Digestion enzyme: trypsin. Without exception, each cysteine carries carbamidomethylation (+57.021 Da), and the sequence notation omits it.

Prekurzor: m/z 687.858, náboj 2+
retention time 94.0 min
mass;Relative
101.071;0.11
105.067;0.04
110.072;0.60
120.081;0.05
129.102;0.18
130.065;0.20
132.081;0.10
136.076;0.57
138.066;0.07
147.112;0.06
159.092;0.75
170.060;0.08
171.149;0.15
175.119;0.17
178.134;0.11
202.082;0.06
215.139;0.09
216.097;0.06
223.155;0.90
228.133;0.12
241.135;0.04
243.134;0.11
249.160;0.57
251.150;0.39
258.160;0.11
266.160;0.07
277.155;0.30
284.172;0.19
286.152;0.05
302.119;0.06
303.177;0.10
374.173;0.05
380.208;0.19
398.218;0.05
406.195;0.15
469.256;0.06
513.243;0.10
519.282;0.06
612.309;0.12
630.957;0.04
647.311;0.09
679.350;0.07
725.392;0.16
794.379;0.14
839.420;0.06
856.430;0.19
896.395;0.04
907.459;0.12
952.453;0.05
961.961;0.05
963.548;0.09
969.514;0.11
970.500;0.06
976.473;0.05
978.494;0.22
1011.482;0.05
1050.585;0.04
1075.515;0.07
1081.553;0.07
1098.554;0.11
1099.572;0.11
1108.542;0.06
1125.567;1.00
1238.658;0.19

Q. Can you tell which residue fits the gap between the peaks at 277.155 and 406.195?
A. Between the peaks lies a gap of 129.040, matching glutamate (E), for which the residue mass is 129.043.

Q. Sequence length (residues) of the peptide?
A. 11 residues.

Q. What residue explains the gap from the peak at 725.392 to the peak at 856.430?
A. The residue mass of methionine (M) is 131.040, which matches the gap of 131.038.

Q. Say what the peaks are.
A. 147.11 [y(1) +K]; 284.17 [y(2) +H]; 513.24 [y(4) +ND]; 612.31 [y(5) +V]; 725.39 [y(6) +I]; 856.43 [y(7) +M]; 969.51 [y(8) +L]; 1098.55 [y(9) +E]; 277.16 [b(2) +YL]; 406.20 [b(3) +E]; 519.28 [b(4) +L]; 129.10 [y(1)-H2O]; 266.16 [y(2)-H2O]; 249.16 [a(2)]; 679.35 [precursor-NH3++]; 374.17 [int(ELM)]; 110.07 [immonium H]; 136.08 [immonium Y]

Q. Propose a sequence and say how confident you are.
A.
1) YLELMIVNDHK (99%)

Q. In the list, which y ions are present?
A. y1, y2, y4, y5, y6, y7, y8 and y9.

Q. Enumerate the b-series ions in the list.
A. b2, b3 and b4.

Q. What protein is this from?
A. Disintegrin and metalloproteinase domain-containing protein 23 (Adam23, Q9R1V7), residues 297 to 307.